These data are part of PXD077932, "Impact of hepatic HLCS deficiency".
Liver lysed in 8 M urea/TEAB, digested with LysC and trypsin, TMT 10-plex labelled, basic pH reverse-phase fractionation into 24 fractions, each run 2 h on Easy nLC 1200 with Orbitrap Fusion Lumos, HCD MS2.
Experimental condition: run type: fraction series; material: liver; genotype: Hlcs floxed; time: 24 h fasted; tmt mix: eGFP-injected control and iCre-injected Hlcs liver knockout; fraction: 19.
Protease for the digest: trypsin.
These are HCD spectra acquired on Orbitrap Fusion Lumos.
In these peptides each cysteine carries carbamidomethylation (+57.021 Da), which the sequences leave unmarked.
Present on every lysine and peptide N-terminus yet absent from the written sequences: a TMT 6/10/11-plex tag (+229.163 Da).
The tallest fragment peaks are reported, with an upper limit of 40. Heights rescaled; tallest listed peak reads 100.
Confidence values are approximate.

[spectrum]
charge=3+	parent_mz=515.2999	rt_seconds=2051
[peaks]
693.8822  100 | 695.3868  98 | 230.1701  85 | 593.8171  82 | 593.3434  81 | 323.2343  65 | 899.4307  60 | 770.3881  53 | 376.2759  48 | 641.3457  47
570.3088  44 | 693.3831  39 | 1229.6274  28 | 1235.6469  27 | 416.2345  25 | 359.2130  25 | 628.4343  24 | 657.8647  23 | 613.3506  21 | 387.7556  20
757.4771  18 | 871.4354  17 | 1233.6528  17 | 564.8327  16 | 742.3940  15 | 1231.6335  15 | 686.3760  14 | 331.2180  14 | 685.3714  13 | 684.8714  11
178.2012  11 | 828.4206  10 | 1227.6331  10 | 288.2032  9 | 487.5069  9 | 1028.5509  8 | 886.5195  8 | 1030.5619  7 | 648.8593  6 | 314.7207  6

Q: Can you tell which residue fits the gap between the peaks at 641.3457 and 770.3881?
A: Gap 129.0424: glutamate (E), residue mass 129.0426.

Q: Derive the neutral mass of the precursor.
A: The neutral mass is 1542.878 Da, from (m/z − 1.00728) × 3.

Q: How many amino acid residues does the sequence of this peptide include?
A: 10 residues in total.

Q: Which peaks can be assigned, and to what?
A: 376.2759 [y_1] | 323.2343 [y_3²⁺] | 387.7556 [y_4²⁺] | 564.8327 [y_8²⁺] | 593.3434 [y_9²⁺] | 359.2130 [b_1] | 416.2345 [b_2] | 570.3088 [b_4] | 641.3457 [b_5] | 770.3881 [b_6] | 899.4307 [b_7] | 628.4343 [y_3-NH3] | 314.7207 [y_3-NH3²⁺] | 757.4771 [y_4-NH3] | 886.5195 [y_5-NH3] | 331.2180 [a_1] | 613.3506 [a_5] | 742.3940 [a_6] | 871.4354 [a_7] | 230.1701 [cleaved tag]

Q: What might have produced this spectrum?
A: EGPGAEELRK, 99%

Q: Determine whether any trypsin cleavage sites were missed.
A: Yes, 1; the enzyme did not cut after R9.

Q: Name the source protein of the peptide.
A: Estradiol 17-beta-dehydrogenase 2 (Hsd17b2, P51658), residues 118 to 127.